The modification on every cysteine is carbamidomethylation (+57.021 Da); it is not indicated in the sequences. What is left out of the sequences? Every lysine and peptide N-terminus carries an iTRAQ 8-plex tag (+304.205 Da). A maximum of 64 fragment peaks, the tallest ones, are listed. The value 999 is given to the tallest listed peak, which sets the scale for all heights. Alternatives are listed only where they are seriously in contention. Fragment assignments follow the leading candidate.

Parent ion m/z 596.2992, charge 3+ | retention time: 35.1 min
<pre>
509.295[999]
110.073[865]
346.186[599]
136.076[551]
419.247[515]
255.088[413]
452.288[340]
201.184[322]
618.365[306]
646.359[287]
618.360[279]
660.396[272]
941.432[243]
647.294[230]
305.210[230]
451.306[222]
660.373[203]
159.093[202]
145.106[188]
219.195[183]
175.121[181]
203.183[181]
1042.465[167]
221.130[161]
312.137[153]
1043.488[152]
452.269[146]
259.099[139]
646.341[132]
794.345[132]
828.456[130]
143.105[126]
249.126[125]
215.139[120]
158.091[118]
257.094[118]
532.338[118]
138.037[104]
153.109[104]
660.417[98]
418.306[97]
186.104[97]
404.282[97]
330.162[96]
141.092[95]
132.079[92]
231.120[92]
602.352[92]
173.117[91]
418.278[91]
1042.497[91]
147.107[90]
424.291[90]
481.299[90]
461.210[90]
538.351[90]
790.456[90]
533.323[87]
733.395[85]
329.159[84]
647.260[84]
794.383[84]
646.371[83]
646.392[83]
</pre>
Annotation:
110.073  imm. H
158.091  y1-17
159.093  imm. W
175.121  y1
221.130  internal TF-28
249.126  internal TF
329.159  y3-17
346.186  y3
424.291  a1
452.288  b1
461.210  y4
481.299  a2
509.295  b2
618.365  a3
646.359  b3
647.294  y5
794.345  y6
828.456  b5-18
941.432  y7
1042.465  y8
Proposed sequence: FGHVTFFWN(deam)GNR (confidence 99%)
Chemical formula: C78[13C]7H115N22[15N]O20
Calculated monoisotopic mass: 1785.8894 Da
Precursor mass error: -7.6 ppm
Matched intensity: 44%
Cleavages seen: 10 of 11
Observed mass: 1785.876 Da
Order not fixed by the main ion series: G10-N11

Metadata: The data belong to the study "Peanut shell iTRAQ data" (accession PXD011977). The sample was prepared from Arachis hypogaea. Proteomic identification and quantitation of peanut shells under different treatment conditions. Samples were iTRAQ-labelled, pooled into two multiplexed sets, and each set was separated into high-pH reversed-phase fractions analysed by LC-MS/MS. The sample: run type: fraction series; material: shell; extract: high-pH reversed-phase peptide fraction; itraq channels: mixed treatment conditions. Digestion enzyme: trypsin. The peptides were measured on TripleTOF 5600.